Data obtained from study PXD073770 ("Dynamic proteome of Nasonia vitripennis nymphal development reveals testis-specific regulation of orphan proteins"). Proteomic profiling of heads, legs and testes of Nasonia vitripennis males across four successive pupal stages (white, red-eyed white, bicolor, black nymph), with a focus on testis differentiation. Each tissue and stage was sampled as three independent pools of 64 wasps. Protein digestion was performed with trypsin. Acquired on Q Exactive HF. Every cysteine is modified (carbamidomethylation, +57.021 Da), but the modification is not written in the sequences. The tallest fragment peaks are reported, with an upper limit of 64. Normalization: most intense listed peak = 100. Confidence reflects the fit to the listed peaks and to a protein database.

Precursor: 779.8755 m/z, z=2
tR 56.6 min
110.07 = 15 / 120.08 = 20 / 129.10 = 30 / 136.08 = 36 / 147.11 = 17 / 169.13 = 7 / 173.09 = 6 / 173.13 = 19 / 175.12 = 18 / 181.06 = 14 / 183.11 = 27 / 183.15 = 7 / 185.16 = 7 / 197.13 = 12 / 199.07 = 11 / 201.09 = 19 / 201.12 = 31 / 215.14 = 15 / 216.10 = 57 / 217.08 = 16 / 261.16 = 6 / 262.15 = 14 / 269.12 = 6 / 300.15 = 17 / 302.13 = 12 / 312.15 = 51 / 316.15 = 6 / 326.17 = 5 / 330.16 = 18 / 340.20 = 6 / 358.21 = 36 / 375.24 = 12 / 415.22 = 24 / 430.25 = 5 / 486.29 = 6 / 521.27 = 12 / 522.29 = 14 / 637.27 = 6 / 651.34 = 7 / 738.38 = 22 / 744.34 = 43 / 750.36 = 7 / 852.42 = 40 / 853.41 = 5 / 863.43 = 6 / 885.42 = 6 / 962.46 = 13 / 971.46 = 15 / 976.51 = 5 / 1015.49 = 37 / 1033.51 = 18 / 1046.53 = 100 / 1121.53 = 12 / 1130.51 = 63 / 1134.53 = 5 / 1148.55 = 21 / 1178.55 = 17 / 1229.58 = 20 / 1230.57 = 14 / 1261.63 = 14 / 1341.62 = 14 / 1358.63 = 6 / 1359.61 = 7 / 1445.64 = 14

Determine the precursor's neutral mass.
It is 1557.736 Da, since (m/z − 1.00728) × 2 gives that value.

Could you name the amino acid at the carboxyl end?
R (arginine).

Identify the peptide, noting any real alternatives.
* ISEVDYNSEFISR - 0.99

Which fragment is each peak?
mz,ion
120.08,imm. F
136.08,imm. Y
173.13,a2
175.12,y1
183.11,b2-18
199.07,int. SE-18
201.12,b2
217.08,int. SE
262.15,y2
312.15,b3-18
316.15,int. SEV
330.16,b3
358.21,y3-17
375.24,y3
651.34,y5
738.38,y6
852.42,y7
1015.49,y8
1130.51,y9
1229.58,y10
1341.62,y11-17
1358.63,y11
1445.64,y12

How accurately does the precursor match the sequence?
We calculate m/z 779.8728, so the error is +3.4 ppm.

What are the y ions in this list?
y1, y2, y3, y5, y6, y7, y8, y9, y10, y11 and y12.

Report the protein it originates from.
Multifunctional methyltransferase subunit TRM112-like protein (100114237, A0A7M7G8Y6), residues 32 to 44.

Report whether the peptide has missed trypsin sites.
No.